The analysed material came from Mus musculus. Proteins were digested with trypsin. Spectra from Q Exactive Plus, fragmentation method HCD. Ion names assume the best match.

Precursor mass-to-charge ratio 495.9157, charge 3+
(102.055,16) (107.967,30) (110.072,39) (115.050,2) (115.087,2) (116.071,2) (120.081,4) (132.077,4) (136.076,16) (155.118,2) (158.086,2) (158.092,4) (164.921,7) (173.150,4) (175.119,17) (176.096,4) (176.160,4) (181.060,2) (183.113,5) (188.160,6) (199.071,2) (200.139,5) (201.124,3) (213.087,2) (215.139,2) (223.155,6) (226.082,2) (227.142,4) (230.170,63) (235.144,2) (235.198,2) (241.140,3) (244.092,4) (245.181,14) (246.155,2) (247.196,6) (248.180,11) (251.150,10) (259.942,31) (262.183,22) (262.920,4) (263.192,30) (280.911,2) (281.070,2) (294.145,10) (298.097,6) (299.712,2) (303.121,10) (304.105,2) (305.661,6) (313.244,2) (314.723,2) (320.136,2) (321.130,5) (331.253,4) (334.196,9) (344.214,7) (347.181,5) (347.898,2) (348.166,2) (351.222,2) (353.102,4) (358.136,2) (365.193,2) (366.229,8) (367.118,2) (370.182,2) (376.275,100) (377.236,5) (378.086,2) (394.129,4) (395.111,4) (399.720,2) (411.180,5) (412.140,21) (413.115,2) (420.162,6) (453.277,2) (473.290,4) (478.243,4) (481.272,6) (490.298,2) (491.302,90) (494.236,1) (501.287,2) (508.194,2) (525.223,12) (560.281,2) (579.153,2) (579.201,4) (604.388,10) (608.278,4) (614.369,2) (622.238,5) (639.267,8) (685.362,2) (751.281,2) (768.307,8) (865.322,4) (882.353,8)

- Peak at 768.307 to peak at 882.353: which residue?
  The gap is 114.046, which matches asparagine (N), residue mass 114.043.

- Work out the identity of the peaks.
  - y1, 376.275
- y2, 491.302
- y2++, 246.155
- y3, 604.388
- b3, 412.140
- b4, 525.223
- b5, 639.267
- b5++, 320.136
- b6, 768.307
- b7, 882.353
- y2-H2O, 473.290
- b3-H2O, 394.129
- b3-NH3, 395.111
- b4-NH3, 508.194
- b5-NH3, 622.238
- b6-NH3, 751.281
- b7-NH3, 865.322
- int. NEN, 358.136
- int. HLN, 365.193
- int. C[Carbamidomethyl]HL, 411.180
- int. HLNE, 494.236
- imm. E, 102.055
- imm. H, 110.072
- intact tag, 230.170

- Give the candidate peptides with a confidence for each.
  NC[Carbamidomethyl]HLNENIDK[TMT6plex]
Conf.: high

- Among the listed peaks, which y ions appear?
  y1, y2 and y3.

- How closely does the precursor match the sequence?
  Compared with the calculated m/z (495.9154), the error amounts to +0.5 ppm.

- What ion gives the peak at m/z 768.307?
  The signal at m/z 768.307 corresponds to b6, namely the first 6 residues (NCHLNE), charge 1+.

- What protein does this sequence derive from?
  Isopentenyl-diphosphate Delta-isomerase 1 (Idi1, P58044), residues 38 to 47.